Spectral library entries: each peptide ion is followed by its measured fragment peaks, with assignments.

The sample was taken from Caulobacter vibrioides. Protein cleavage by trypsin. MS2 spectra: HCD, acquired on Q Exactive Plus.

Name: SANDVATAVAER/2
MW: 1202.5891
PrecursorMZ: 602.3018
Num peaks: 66
84.082 5
86.097 4
87.056 22 imm(N)
87.080 4
112.087 6 imm(R-NH3)
115.086 1
120.081 2
129.103 2
131.082 30 a2
158.093 4 y1-NH3
159.076 30 b2
171.112 1 int VA
175.119 20 y1
185.057 1
185.129 2
186.088 2 int AN
187.108 1 int DV-CO
199.976 1
201.088 1 int AE
202.082 4 int ND-CO
213.052 2
213.123 4
215.102 2 int DV
230.077 28 int ND
246.180 2
247.104 1
273.119 6 b3
284.088 1
284.122 1
287.136 1 y2-NH3
301.114 5 int AND
304.161 4 y2
312.117 2
329.145 9 int NDV
342.143 1
343.123 1
343.196 1 int VATA
355.161 4
358.172 5 y3-NH3
370.136 7 b4-H2O
371.118 2 b4-NH3
375.198 11 y3
381.141 2
383.154 1
388.146 26 b4
416.262 4
424.184 4
442.194 9
452.177 2
459.221 5 a5
469.205 3 b5-H2O
470.188 4 b5-NH3
474.268 12 y4
487.214 4 b5
526.268 4
545.305 13 y5
574.273 2
585.299 1
646.353 34 y6
652.348 1
699.378 5 y7-H2O
717.389 100 y7
816.456 26 y8
931.485 17 y9
1028.504 2 y10-NH3
1045.521 9 y10
Confidence in the match: very high, 99%

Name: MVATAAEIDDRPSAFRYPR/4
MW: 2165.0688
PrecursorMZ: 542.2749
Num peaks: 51
155.082 14
157.133 5
158.100 43
165.103 14
171.113 4
173.092 15
175.119 7 y1
183.113 5
201.123 91
203.121 100 a2
226.119 14 int ATA-H2O
229.118 40
231.116 20 b2
244.129 3 int ATA
244.166 12
308.106 5
331.175 4
331.209 34
354.159 4
376.189 4
422.223 12 y10^3+
427.695 7
446.236 26
497.269 7 y8^2+
498.934 3
547.285 43
564.955 5 y14^3+
565.624 4
575.320 31 y9^2+
588.632 13 y15^3+
622.310 30 y16^3+
624.318 11 y10-NH3^2+
628.337 4
632.833 11 y10^2+
639.988 14
645.996 35 y17^3+
679.011 5 y18^3+
707.311 62
738.366 10 y12-NH3^2+
802.896 4 y13-NH3^2+
809.443 4 y6
811.407 4 y13^2+
838.412 12 y14-NH3^2+
846.923 6 y14^2+
847.431 6 y14^2+ M+1
854.380 40
872.483 4
873.935 4 y15-NH3^2+
874.442 15
882.449 4 y15^2+
2163.422 4
Confidence in the match: very high, 99%

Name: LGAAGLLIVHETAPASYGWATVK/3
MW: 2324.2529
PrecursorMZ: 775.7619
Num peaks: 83
169.098 15 int AP
171.113 100 b2
197.128 26
200.103 15 int GAA
227.176 4 int LL
235.144 19
237.133 7 int VH
242.149 75 b3
246.181 8 y2
257.125 6 int GAAG
259.092 7
263.140 22
267.108 8 int HE
268.165 15
284.196 14 int GLL
285.192 21 a4
293.113 8
313.188 8 b4
325.188 6
340.149 6
342.213 15 a5
347.228 19 y3
355.233 7 int AGLL
370.208 19 b5
392.183 5
408.730 5
418.267 16 y4
422.157 13
438.270 5
439.193 4 int HETA
455.297 15 a6
462.268 4
474.253 6
483.288 24 b6
490.264 6
521.224 16
540.280 24 y10^2+
575.353 5
596.376 4 b7
633.406 5
635.308 7
661.364 28 y6
733.326 6
759.372 16 y14^2+
762.447 6
764.432 6
815.440 51
816.446 90
824.429 18 y7
885.510 5
911.460 30 y8
921.994 5 y17^2+
922.983 13
929.526 18
930.534 20
947.495 73
982.491 8 y9
987.543 5
1005.585 6
1007.043 7 y19^2+
1007.546 16 y19^2+ M+1
1028.586 6
1029.607 8
1042.560 5 y20^2+
1043.067 13
1060.580 5
1061.569 5
1062.579 6
1078.584 5
1079.549 65 y10
1106.590 8 y22^2+
1107.093 14 y22^2+ M+1
1150.591 15 y11
1157.635 15
1246.732 5
1251.625 24 y12
1252.645 19
1287.691 8
1380.677 18 y13
1381.669 20 y13 M+1
1517.730 25 y14
1519.718 5
1617.813 6
Confidence in the match: very high, 99%

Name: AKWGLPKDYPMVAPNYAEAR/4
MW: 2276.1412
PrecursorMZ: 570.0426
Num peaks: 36
159.093 12 imm(W)
167.082 10
173.094 9
175.119 18 y1
184.109 9 int PN-CO
197.129 9
200.140 30 b2
201.106 10 int PM-CO
212.103 55 int PN
215.139 34
226.155 11 int PK
228.153 12
229.100 10 int PM
246.156 65 y2
373.260 10
374.082 13
375.202 20 y3
386.217 11 b3
397.568 10
402.188 15 y7-NH3^2+
410.702 74 y7^2+
446.238 89 y4
513.283 11
530.285 20 b9^2+
556.324 37 b5
606.327 11
609.298 64 y5
644.329 15 b11^2+
723.341 62 y6
732.338 14 int PKDYPM
803.375 35 y7-NH3
820.391 100 y7
831.403 14
902.449 16
1059.553 11 b9
1592.654 11
Confidence in the match: very high, 99%